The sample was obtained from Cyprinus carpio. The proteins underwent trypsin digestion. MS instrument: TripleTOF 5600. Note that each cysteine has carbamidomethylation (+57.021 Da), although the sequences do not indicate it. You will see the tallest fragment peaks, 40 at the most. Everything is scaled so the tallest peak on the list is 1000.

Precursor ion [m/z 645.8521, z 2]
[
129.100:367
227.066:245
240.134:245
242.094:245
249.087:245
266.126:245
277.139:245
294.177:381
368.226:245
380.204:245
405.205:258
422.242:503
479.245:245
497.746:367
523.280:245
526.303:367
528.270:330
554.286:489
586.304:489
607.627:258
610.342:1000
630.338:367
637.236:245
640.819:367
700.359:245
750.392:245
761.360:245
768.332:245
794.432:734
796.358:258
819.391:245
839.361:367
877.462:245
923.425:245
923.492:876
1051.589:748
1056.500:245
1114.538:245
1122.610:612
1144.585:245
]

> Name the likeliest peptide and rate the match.
APAKEGTITQFK (99%)

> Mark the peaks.
610.342 is y11(2+), 923.492 is y8, 1051.589 is y9, 794.432 is y7, 1122.610 is y10, 422.242 is y3, 554.286 is b6, 294.177 is y2, 129.100 is y1-H2O, 405.205 is y3-NH3, 240.134 is b3, 368.226 is b4, 523.280 is y4, 1144.585 is b11

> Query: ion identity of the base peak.
Identity of m/z 610.342: y11(2+) - the last 11 residues (PAKEGTITQFK), charge 2+.

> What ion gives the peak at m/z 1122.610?
mz=1122.610; ion=y10; description=the last 10 residues (AKEGTITQFK), charge 1+

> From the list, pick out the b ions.
b3, b4, b6 and b11.